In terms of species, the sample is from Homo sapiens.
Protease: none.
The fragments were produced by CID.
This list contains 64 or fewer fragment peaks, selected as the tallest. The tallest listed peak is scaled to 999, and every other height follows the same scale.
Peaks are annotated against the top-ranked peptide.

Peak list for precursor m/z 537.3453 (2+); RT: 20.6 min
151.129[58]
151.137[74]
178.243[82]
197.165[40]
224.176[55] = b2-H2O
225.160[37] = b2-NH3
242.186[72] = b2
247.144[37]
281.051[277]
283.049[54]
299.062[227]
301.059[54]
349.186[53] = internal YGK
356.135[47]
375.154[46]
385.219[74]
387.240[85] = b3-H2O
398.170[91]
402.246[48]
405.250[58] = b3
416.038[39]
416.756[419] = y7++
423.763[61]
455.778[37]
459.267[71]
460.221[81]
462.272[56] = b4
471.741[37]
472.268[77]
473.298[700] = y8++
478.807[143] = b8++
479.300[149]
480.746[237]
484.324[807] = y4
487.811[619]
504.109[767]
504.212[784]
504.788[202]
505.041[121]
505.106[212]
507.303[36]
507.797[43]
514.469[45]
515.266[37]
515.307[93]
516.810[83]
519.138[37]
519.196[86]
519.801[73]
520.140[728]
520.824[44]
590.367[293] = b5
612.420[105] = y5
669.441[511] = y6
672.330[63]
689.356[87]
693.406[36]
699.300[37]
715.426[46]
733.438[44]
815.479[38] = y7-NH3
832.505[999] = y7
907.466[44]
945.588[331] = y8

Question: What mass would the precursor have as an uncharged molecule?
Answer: Neutral mass: 1072.676 Da; formula: (m/z − 1.00728) × 2.

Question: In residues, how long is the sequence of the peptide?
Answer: Residues: 9.

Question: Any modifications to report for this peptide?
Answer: Modifications to report: none.

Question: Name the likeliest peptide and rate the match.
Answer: KLYGKPIRV (confidence 0.99)

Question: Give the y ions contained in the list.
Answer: y4, y5, y6, y7 and y8.